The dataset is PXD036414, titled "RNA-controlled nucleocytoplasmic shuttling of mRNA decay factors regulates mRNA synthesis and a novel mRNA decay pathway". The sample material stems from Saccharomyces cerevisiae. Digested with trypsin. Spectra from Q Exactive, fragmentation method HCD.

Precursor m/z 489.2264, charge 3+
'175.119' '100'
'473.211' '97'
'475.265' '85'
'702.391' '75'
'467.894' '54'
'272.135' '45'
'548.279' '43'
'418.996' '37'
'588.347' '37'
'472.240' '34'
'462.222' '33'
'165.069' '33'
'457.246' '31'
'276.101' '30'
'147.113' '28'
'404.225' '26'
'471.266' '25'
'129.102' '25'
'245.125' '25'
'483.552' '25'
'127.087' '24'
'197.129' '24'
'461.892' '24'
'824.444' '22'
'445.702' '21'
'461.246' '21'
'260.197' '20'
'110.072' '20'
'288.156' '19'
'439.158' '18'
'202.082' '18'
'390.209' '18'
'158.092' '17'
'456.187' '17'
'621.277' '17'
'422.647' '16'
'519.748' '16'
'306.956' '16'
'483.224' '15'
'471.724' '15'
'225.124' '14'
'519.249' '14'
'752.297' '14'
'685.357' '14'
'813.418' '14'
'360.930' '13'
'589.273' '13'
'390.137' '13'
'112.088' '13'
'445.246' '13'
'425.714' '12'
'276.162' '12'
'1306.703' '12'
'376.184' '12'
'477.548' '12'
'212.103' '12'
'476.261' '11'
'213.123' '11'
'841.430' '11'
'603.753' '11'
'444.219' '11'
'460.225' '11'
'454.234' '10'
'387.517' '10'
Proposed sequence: (pyro)-QLGM(ox)NHTHSAQSR
Conf.: very strong, 99%
Also possible: -
Theoretical neutral mass: 1464.6528 Da
Mass error: +3.1 ppm
Backbone bonds with an ion: 7 of 12
Source protein: Clustered mitochondria protein 1 (CLU1, Q03690)
Precursor neutral mass: 1464.657 Da
Residues the ladder does not order: Q1-L2, G3-M4, H6-H8, Q11-S12
Identified fragments:
175.119  y1
467.894  precursor-CH4SO+++
548.279  y5
462.222  y8++
245.125  y2-NH3
483.552  precursor-NH3+++
197.129  a2
461.246  y4
110.072  imm(H)
390.209  y3
158.092  y1-NH3
621.277  y11++
519.748  y9++ isotope
483.224  precursor-H2O+++
225.124  b2
519.249  y9++
589.273  y11-CH4SO++
112.088  imm(R-NH3)
444.219  y4-NH3
Likely also present: M(ox)QNIAQTR, 2+, precursor 489.24. Ions: b2 276.101, y3 404.225, y4 475.265, y5 588.347, y6 702.391